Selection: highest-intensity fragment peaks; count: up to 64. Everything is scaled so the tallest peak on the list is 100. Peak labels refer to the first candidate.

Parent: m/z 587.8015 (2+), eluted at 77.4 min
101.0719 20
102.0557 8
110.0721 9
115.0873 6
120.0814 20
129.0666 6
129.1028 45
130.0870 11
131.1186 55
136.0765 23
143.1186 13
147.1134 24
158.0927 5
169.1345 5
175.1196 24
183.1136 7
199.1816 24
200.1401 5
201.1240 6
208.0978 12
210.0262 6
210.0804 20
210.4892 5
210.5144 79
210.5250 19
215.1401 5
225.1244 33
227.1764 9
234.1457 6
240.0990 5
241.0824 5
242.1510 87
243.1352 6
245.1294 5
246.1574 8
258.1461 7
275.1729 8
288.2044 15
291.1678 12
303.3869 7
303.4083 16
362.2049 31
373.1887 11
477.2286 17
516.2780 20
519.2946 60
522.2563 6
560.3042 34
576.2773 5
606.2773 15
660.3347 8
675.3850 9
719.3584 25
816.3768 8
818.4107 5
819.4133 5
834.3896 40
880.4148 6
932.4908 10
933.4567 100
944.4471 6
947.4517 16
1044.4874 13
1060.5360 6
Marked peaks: 147.1134 [y1 +K], 234.1457 [y2 +S], 291.1678 [y3 +G], 362.2049 [y4 +A], 477.2286 [y5 +D], 606.2773 [y6 +E], 719.3584 [y7 +L], 834.3896 [y8 +D], 933.4567 [y9 +V], 242.1510 [b2 +IQ], 129.1028 [y1-H2O], 130.0870 [y1-NH3], 816.3768 [y8-H2O], 1044.4874 [y10-NH3], 522.2563 [y10-H2O++], 225.1244 [b2-NH3], 101.0719 [immonium Q], 102.0557 [immonium E]
Peptide call: IQVDLEDAGSK 0.99
Calculated monoisotopic mass: 1173.5877 Da | Error: +0.6 ppm | Matched intensity: 44% | Protein: Large ribosomal subunit protein mL46 (mRpL46, Q9W086) | Species: Drosophila melanogaster | Residues the ladder does not order: I1-Q2

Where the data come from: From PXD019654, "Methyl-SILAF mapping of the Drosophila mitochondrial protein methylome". Taxon: Drosophila melanogaster. The proteins were cleaved with trypsin. Spectra were acquired by HCD fragmentation.